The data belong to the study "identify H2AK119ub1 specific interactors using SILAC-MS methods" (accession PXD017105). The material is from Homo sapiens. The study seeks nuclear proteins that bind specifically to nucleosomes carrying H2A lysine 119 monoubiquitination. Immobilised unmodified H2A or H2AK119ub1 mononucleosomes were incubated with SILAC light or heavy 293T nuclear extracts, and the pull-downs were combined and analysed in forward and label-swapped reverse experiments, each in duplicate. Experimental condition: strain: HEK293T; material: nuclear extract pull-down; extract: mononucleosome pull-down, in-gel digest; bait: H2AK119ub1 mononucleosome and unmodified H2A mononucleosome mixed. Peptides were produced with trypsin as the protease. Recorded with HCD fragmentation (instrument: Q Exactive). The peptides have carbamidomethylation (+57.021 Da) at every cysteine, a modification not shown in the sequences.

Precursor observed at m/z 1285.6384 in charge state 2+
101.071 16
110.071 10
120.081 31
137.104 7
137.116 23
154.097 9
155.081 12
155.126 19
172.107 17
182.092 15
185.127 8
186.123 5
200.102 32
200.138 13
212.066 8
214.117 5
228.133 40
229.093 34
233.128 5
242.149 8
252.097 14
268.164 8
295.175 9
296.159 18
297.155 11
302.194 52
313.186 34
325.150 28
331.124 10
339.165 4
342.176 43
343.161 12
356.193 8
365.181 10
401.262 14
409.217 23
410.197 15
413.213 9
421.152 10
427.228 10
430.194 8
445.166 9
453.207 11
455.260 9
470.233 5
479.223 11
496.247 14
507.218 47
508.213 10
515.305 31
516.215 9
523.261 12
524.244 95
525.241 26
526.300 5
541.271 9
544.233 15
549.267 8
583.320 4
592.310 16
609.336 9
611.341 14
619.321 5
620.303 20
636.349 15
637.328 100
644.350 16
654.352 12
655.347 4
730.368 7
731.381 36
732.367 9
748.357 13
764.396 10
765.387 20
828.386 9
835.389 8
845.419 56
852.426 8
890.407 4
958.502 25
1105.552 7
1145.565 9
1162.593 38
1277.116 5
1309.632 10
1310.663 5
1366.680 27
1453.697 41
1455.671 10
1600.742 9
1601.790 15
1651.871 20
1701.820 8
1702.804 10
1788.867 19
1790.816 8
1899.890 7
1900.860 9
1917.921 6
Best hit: QALNNLQSTFSGFGFINSENVFK[+8.0142]
Probability correct: 99%
Share of listed intensity explained: 68% | Bond coverage: 17 of 22 | Organism: Homo sapiens | Observed mass: 2569.262 Da | Residues whose order the peaks leave open: Q1-A2, T9-S11, G12-F13, G14-F15
Fragment annotation:
155.126 → y1
302.194 → y2
401.262 → y3
515.305 → y4
644.350 → y5
731.381 → y6
845.419 → y7
958.502 → y8
1162.593 → y10
1366.680 → y12
1701.820 → y15
1788.867 → y16
200.102 → b2
313.186 → b3
427.228 → b4
541.271 → b5
654.352 → b6
137.116 → y1-H2O
828.386 → y7-NH3
1145.565 → y10-NH3
1899.890 → y17-NH3
182.092 → b2-H2O
295.175 → b3-H2O
296.159 → b3-NH3
409.217 → b4-H2O
410.197 → b4-NH3
523.261 → b5-H2O
524.244 → b5-NH3
636.349 → b6-H2O
637.328 → b6-NH3
764.396 → b7-H2O
765.387 → b7-NH3
852.426 → b8-NH3
101.071 → a1
172.107 → a2
1277.116 → precursor-NH3^2
185.127 → internal AL
186.123 → internal NV-CO
200.138 → internal LN-CO
214.117 → internal NV
228.133 → internal LN
229.093 → internal NN
242.149 → internal LQ
325.150 → internal ENV-H2O
331.124 → internal NSE
342.176 → internal LNN
343.161 → internal ENV
356.193 → internal NLQ
413.213 → internal ALNN
430.194 → internal SENV
445.166 → internal NSEN
455.260 → internal LNNL
470.233 → internal NNLQ
120.081 → immonium F